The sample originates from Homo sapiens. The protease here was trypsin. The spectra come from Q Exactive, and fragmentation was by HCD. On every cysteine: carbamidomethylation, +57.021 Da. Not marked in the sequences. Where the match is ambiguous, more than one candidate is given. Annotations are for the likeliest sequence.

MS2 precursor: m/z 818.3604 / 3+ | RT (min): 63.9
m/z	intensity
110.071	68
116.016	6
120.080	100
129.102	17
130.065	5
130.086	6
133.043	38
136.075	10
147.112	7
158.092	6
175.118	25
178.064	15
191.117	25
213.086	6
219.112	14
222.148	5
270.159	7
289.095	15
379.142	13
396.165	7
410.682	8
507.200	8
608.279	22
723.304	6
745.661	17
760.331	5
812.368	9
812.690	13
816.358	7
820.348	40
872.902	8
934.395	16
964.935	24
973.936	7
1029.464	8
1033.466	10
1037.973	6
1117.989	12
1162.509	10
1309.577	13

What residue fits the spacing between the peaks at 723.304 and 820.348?
A gap of 97.044 fits proline (P), residue mass 97.053.

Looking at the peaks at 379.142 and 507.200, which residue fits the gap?
Observed difference: 128.058. Matching residue: glutamine (Q). Residue mass: 128.059.

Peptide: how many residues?
Residue count: 20.

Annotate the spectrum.
imm(H) at 110.071 | imm(F) at 120.080 | imm(C(cam)) at 133.043 | y1-17 at 158.092 | y1 at 175.118 | a2 at 191.117 | internal PD at 213.086 | b2 at 219.112 | internal CQ at 289.095 | b3 at 379.142 | y7^2 at 410.682 | b4 at 507.200 | y5 at 608.279 | y6 at 723.304 | y18^3 at 745.661 | b12^2 at 760.331 | precursor-17^3 at 812.690 | y14^2 at 816.358 | y7 at 820.348 | y15^2 at 872.902 | y8 at 934.395 | y16-18^2 at 964.935 | y16^2 at 973.936 | y17-17^2 at 1029.464 | y9 at 1033.466 | y17^2 at 1037.973 | y18^2 at 1117.989 | y10 at 1162.509 | y11 at 1309.577

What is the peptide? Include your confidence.
FACQW(ox)LNAHFEVNPDCSVSR
Chance of being right: 0.90